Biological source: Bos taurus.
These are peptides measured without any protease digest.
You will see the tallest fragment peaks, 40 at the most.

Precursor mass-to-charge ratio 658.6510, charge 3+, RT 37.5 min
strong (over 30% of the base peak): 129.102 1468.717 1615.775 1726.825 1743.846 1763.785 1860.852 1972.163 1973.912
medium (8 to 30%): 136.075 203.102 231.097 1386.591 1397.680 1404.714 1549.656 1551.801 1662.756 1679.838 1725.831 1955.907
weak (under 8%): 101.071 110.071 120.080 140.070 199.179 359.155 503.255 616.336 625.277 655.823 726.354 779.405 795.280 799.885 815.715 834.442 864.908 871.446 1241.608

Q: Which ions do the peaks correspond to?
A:
503.255: y5
616.336: y6 +I
779.405: y7 +Y
655.823: y11^2
1397.680: y12 +S
1468.717: y13 +A
1615.775: y14 +F
1743.846: y15 +Q
231.097: b2 +TE
359.155: b3 +Q
1404.714: y13-64
726.354: y13-17^2
799.885: y14-17^2
1679.838: y15-64
1725.831: y15-18
1726.825: y15-17
203.102: a2
101.071: immonium Q
120.080: immonium F
136.075: immonium Y

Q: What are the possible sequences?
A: TEQFASM(ox)RDLYIKNGQG (almost certain)

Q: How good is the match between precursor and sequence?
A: Using the theoretical m/z of 658.6510, one obtains an error of -0.1 ppm.